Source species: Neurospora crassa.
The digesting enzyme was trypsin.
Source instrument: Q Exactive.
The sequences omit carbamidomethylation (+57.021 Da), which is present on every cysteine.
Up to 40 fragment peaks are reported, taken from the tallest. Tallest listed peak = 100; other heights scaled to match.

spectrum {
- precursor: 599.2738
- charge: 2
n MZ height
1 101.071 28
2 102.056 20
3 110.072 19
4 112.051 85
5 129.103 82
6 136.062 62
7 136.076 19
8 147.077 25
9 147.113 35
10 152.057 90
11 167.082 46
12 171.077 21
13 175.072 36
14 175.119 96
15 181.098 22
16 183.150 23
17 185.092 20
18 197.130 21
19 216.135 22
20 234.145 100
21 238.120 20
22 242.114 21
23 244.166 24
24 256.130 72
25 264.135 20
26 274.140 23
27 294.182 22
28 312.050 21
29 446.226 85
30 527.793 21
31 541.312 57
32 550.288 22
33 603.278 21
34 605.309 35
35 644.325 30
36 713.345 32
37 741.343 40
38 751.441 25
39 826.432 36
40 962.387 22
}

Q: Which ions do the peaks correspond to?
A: 147.113 y1 +K | 234.145 y2 +S | 446.226 y4 +PD | 644.325 y6 +PT | 175.072 b2 +SS | 274.140 b3 +V | 129.103 y1-H2O | 216.135 y2-H2O | 713.345 y7-H3PO4 | 826.432 y8-H3PO4 | 256.130 b3-H2O | 147.077 a2 | 550.288 prec-H3PO4 2+

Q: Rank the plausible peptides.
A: SSVLS(ph)PTPDSK
Est. probability: 0.99

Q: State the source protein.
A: TMEM1 family protein (NCU02225, Q7S4G8), residues 68 to 78.